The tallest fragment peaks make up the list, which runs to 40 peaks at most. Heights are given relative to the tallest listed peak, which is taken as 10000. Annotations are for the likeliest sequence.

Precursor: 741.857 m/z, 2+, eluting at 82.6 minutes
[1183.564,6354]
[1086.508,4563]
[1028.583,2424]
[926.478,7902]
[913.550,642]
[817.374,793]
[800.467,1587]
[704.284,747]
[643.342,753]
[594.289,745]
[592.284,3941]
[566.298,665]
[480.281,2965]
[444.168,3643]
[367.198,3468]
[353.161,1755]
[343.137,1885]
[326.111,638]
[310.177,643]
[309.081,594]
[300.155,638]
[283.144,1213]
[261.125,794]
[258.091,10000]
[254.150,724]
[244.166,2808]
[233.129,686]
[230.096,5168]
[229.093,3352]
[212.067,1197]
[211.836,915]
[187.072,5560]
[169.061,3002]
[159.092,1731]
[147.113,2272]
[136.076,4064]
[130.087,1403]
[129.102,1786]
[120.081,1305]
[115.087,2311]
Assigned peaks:
129.102	y1-H2O
130.087	y1-NH3
136.076	imm. Y
147.113	y1
159.092	imm. W
169.061	b2-H2O
187.072	b2
230.096	internal-PC[Carbamidomethyl]-CO
233.129	internal-PY-CO
258.091	internal-PC[Carbamidomethyl]
261.125	internal-PY
300.155	b3
310.177	y2
367.198	y3
444.168	internal-PC[Carbamidomethyl]W
480.281	y4
592.284	y9++
594.289	internal-PYIGY
643.342	y5
704.284	internal-PC[Carbamidomethyl]WPY
817.374	internal-PC[Carbamidomethyl]WPYI
926.478	y7
1086.508	y8
1183.564	y9
Plausible peptides: {"EGIPC[Carbamidomethyl]WPYIGYK": "99%"}
Modified residues: carbamidomethylation on C5
Monoisotopic mass: 1481.7013 Da
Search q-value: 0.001
Residues the ladder does not order: E1-G2, W6-P7

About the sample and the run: The biological source of the sample is Clostridioides difficile 630. Sample conditions: strain: 630; material: spores; extract: total spore proteins, urea 8 M. Proteolysis was carried out with trypsin. Recorded with HCD fragmentation (instrument: Q Exactive HF).